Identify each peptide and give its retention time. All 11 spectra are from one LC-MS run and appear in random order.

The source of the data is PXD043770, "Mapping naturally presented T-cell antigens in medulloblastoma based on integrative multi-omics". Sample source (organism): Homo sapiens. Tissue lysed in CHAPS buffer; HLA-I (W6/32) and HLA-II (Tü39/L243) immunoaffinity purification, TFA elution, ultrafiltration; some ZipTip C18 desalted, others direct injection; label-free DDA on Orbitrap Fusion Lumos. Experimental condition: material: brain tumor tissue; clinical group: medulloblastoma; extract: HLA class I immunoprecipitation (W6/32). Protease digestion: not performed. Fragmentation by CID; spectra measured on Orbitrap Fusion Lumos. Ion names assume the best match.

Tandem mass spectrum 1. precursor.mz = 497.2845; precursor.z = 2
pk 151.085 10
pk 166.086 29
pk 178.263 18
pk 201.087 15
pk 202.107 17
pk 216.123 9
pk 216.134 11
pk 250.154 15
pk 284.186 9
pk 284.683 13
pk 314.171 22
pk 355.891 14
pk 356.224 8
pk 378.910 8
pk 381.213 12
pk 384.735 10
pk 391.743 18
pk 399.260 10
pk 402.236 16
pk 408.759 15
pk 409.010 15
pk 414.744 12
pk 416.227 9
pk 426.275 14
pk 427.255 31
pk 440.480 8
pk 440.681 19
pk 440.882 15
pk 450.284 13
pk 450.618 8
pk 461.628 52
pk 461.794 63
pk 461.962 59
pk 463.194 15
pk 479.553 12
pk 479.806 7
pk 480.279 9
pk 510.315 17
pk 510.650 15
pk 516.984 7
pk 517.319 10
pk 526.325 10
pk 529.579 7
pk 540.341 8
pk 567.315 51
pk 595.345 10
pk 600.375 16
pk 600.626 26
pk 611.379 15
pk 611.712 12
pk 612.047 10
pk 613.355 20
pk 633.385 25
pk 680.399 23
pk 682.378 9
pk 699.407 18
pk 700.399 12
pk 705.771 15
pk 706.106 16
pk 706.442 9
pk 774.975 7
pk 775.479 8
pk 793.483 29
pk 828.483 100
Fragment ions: b8 = 828.483, y5 = 567.315, b4 = 427.255, y7 = 793.483, y1 = 166.086, y6 = 680.399, b3 = 314.171, b6 = 613.355, SVSK internal = 402.236, b2 = 201.087, b8²⁺ = 414.744, y3 = 381.213, b6-H2O = 595.345, a4 = 399.260, y4 = 480.279, b7-H2O = 682.378
Top hit: AELISVSKF (prob. 0.99)
Retention time: 55.3 min

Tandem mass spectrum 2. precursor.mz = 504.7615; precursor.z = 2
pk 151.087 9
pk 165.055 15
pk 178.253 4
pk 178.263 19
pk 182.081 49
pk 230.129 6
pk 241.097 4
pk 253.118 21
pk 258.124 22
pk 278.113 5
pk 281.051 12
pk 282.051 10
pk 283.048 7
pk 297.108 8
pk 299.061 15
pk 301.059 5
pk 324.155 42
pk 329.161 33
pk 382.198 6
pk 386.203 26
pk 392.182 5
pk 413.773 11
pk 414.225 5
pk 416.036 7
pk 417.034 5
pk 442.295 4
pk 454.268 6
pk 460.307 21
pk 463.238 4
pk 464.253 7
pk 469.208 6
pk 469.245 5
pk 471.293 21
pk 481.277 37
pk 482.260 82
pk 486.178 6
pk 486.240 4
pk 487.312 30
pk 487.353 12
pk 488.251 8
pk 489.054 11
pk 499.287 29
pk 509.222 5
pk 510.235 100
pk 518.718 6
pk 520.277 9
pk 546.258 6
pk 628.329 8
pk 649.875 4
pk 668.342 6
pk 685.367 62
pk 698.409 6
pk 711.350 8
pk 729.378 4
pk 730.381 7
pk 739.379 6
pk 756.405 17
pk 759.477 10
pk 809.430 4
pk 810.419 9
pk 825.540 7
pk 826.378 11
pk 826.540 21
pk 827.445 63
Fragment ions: y4 = 510.235, b5-NH3 = 482.260, b8 = 827.445, b6 = 685.367, y1 = 182.081, y3 = 324.155, b5-H2O = 481.277, WAA internal = 329.161, b5 = 499.287, b4 = 386.203, WA internal = 258.124, a5 = 471.293, y2 = 253.118, b7 = 756.405, b8-NH3 = 810.419, b7-NH3 = 739.379, b6-NH3 = 668.342, WA-CO internal = 230.129, b8-H2O = 809.430
Top hit: IASNIWAAY (prob. 0.99)
Retention time: 69.2 min

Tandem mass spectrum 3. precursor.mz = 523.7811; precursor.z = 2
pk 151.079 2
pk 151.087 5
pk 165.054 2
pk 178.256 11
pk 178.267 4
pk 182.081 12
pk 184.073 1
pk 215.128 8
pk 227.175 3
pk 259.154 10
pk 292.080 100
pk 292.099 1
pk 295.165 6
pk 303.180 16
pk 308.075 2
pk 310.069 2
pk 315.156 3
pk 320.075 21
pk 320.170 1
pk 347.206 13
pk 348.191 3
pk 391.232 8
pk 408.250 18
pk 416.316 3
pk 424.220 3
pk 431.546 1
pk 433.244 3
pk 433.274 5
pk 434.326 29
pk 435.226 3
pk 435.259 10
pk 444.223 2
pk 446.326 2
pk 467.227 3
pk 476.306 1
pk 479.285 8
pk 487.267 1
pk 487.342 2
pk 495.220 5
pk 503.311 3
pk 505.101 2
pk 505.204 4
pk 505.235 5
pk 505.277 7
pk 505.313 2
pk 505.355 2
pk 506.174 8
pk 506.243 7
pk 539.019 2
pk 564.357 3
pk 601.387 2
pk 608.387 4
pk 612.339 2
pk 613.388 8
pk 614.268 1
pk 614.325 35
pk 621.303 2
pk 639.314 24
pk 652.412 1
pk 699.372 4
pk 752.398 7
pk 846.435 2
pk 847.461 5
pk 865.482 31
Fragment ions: b8 = 865.482, b6 = 639.314, y3 = 408.250, y1 = 182.081, b7 = 752.398, y2 = 295.165, y6 = 699.372, b4 = 435.226, b3 = 348.191, b6-H2O = 621.303, y5 = 612.339, y7 = 846.435
Top hit: SLFSGFLLY (prob. 0.99)
Retention time: 100.9 min

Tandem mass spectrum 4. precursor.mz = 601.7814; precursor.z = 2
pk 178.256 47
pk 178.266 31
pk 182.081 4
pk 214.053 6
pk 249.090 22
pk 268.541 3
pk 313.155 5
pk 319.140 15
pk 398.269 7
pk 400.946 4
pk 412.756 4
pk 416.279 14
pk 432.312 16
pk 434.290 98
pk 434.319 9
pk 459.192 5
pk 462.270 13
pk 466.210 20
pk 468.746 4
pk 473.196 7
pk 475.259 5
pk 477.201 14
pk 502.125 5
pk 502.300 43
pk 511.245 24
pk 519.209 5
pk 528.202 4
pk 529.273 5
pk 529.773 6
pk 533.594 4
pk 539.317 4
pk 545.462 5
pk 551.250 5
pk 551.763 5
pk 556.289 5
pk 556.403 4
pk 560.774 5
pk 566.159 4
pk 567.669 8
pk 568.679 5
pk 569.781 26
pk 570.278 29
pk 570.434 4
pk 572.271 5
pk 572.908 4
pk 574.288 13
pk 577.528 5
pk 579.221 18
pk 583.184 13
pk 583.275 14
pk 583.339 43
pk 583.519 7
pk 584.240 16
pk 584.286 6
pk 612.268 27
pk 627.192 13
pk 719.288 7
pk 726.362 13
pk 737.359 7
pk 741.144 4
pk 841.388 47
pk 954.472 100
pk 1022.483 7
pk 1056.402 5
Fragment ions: y7 = 954.472, y6 = 841.388, precursor-CH4SO²⁺ isotope = 570.278, precursor-CH4SO²⁺ = 569.781, b8²⁺ = 511.245, b2 = 249.090, y3 = 466.210, y2 = 319.140, b4 = 477.201, y5 = 726.362, b6 = 737.359, b4-H2O = 459.192, b5-H2O = 572.271, y1 = 182.081
Top hit: TM[Oxidation]LDLFFHY (prob. 0.99)
Retention time: 82.9 min

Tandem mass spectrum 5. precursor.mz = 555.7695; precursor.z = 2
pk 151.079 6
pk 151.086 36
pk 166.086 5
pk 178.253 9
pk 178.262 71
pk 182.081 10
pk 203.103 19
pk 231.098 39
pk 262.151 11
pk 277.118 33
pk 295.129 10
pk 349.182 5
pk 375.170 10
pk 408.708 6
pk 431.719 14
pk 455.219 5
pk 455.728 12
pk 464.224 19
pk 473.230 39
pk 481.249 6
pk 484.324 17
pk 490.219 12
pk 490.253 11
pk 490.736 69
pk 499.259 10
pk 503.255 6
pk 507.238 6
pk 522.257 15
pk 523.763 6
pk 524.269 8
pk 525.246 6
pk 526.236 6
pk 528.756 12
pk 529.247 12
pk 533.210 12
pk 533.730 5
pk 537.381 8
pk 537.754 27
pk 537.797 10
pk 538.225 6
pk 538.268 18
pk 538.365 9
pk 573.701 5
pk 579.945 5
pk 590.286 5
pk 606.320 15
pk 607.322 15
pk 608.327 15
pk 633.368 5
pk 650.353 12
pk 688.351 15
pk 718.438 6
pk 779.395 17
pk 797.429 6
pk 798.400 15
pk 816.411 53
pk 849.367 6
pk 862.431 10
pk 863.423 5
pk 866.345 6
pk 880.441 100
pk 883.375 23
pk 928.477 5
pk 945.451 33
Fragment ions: y7 = 880.441, b7 = 816.411, b2 = 231.098, b8²⁺ = 473.230, b8 = 945.451, y2-H2O = 277.118, a2 = 203.103, b8-H2O²⁺ = 464.224, y6 = 779.395, b6 = 688.351, b7-H2O = 798.400, y4 = 522.257, y7-H2O²⁺ = 431.719, y5 = 650.353, y7-H2O = 862.431, y2 = 295.129, b7²⁺ = 408.708, y7-NH3 = 863.423, y1 = 166.086
Top hit: TETEKVQEF (prob. 0.99)
Retention time: 32.5 min

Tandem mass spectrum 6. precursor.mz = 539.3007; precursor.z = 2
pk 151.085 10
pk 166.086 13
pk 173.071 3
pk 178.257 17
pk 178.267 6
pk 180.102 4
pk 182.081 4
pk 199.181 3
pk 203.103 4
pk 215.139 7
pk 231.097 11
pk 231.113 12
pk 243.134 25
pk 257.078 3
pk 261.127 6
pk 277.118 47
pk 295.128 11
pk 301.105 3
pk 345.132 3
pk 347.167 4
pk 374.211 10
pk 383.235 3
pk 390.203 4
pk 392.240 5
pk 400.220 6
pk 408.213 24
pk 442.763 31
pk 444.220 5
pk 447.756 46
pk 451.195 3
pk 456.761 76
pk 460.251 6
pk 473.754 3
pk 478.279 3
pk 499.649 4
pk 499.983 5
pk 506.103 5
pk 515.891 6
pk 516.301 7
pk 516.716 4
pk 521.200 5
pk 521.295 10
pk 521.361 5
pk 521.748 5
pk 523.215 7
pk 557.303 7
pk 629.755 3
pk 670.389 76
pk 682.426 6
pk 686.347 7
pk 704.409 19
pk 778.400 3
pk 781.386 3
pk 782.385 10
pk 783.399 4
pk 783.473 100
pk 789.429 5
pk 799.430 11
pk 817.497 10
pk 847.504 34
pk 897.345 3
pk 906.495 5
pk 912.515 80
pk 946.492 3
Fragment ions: b7 = 783.473, b8 = 912.515, b8²⁺ = 456.761, b6 = 670.389, y2-H2O = 277.118, b8-H2O²⁺ = 447.756, y7 = 847.504, LE internal = 243.134, y3 = 408.213, y1 = 166.086, y2 = 295.128, b2 = 231.097, y4 = 521.295, b5 = 557.303, LE-CO internal = 215.139, b7²⁺ = 392.240, b4 = 444.220, a2 = 203.103, y3-H2O = 390.203, b7-H2O²⁺ = 383.235
Top hit: TEGRLILEF (prob. 0.99)
Retention time: 65.0 min

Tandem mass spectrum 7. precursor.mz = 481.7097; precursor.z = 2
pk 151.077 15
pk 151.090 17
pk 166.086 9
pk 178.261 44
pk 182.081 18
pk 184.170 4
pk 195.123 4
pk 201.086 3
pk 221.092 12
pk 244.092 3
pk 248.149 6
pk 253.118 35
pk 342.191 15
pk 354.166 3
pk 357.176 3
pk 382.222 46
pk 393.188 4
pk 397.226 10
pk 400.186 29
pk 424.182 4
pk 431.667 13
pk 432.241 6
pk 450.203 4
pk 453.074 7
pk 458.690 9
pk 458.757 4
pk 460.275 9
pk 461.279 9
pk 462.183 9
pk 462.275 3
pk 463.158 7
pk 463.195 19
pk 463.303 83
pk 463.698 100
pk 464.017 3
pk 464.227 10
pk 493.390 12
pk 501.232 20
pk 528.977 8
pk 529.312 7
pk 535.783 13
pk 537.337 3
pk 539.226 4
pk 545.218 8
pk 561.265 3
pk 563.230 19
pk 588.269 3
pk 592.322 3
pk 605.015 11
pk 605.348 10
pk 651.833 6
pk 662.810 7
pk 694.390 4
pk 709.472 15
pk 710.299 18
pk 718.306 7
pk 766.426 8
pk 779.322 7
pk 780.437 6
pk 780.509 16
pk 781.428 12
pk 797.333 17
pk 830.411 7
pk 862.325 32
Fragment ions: y2 = 253.118, y3 = 400.186, y4 = 501.232, b6 = 563.230, b7 = 710.299, b8 = 797.333, b5 = 462.183, y1 = 166.086, b6-H2O = 545.218, b8-H2O = 779.322, b2 = 201.086, y5 = 588.269
Top hit: AESSSTFSF (prob. 0.99)
Retention time: 56.5 min

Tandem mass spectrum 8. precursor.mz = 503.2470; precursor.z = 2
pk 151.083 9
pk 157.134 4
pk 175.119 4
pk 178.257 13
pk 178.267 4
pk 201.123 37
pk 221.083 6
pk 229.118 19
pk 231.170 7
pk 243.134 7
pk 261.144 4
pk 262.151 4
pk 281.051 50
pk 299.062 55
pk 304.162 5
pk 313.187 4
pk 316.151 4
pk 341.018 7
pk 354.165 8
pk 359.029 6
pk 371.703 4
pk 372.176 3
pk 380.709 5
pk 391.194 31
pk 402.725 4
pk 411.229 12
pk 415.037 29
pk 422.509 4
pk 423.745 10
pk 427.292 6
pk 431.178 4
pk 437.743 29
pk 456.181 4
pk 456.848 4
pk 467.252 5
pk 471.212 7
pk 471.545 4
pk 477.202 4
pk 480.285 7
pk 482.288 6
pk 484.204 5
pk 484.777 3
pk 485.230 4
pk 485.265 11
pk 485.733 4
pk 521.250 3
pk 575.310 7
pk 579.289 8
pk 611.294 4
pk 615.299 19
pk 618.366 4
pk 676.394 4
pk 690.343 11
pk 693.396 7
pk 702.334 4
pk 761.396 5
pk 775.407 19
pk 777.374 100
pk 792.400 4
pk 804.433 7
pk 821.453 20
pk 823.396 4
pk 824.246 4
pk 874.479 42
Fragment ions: y7 = 777.374, a2 = 201.123, y3 = 391.194, b2 = 229.118, b6 = 615.299, y6 = 690.343, y5 = 575.310, b5-H2O = 484.204, y2 = 304.162, y1 = 175.119, b3 = 316.151, b4 = 431.178, b7 = 702.334
Top hit: DISDALSER (prob. 0.99)
Retention time: 42.9 min

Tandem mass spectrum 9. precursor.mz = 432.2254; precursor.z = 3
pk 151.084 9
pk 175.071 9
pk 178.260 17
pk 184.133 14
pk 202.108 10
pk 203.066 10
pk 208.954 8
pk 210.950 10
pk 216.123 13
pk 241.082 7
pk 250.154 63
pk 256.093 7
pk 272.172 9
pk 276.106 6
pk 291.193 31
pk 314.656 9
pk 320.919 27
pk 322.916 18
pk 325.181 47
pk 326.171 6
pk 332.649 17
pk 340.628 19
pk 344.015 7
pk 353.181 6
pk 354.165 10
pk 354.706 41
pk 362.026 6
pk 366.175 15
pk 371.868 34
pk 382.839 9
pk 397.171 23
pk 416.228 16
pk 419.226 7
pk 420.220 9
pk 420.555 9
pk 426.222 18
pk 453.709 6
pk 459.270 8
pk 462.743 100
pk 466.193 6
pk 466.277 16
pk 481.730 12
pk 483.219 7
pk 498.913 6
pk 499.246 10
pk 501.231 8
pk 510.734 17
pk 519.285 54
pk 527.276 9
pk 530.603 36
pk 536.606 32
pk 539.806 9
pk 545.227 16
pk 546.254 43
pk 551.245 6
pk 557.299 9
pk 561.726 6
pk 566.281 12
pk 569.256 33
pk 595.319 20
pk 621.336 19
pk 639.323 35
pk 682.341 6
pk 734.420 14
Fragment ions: y7²⁺ = 462.743, y8²⁺ = 519.285, y5²⁺ = 354.706, b5-H2O = 569.256, y4 = 595.319, precursor-H2O³⁺ = 426.222, y3 = 466.277, b3-NH3 = 354.165, b9²⁺ = 557.299, y6²⁺ = 419.226, b2-NH3 = 241.082, b3-H2O = 353.181, b6-H2O = 682.341
Top hit: QEISEIEKRY (prob. 0.99)
Retention time: 36.6 min

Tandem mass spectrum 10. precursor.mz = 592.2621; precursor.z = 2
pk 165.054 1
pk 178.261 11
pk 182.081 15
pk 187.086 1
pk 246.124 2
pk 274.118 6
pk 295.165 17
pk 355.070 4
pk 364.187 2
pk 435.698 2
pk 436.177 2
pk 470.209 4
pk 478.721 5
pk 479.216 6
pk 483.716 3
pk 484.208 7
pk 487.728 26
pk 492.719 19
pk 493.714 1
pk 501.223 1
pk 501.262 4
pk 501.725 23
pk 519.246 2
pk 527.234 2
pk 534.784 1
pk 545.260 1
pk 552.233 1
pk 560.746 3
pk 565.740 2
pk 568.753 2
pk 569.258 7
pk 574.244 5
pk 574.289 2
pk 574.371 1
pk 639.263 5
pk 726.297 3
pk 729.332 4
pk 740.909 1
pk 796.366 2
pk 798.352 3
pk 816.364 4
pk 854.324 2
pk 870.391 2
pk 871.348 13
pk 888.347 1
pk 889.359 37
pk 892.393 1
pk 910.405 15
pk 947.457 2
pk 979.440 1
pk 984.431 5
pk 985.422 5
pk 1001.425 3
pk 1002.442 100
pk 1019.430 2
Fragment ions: b8 = 1002.442, b7 = 889.359, b8²⁺ = 501.725, b8-H2O²⁺ = 492.719, y2 = 295.165, y7 = 910.405, y1 = 182.081, b7-H2O = 871.348, b2 = 274.118, b8-NH3 = 985.422, b5 = 639.263, b8-H2O = 984.431, b6 = 726.297, a2 = 246.124, y6 = 796.366, SYL internal = 364.187, b7-H2O²⁺ = 436.177, y4 = 545.260, y7-H2O = 892.393, WNNH internal = 552.233
Top hit: SWNNHSYLY (prob. 0.99)
Retention time: 49.1 min

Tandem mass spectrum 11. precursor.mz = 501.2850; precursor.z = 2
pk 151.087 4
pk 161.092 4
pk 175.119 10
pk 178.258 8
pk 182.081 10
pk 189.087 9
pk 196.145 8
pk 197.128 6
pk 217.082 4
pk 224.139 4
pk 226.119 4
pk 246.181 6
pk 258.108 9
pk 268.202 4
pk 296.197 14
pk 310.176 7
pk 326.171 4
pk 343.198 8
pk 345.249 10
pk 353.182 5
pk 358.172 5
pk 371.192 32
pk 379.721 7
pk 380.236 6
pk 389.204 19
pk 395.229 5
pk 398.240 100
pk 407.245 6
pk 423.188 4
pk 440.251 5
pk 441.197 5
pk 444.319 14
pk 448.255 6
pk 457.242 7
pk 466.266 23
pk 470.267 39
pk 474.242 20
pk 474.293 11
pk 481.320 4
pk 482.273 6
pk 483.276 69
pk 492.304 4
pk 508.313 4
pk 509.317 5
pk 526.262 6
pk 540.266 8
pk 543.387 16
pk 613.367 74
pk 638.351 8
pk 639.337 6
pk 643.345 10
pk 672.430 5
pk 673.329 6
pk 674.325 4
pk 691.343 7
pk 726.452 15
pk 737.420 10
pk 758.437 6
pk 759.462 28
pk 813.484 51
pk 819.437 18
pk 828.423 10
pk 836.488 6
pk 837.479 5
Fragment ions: y7-H2O²⁺ = 398.240, y5 = 613.367, y7 = 813.484, b4-H2O = 371.192, b4 = 389.204, y6 = 726.452, y1 = 175.119, b2 = 189.087, b3-H2O = 258.108, y4-H2O = 482.273, y7²⁺ = 407.245, a2 = 161.092, PVE internal = 326.171
Top hit: TSSIIPVER (prob. 0.99)
Probably mixed in: ATNASVFKY/2 at m/z 500.76, with y1 = 182.081, y2 = 310.176, b4 = 358.172, y3 = 457.242, y5 = 643.345, b7 = 691.343, b8 = 819.437, y7 = 828.423
Retention time: 40.7 min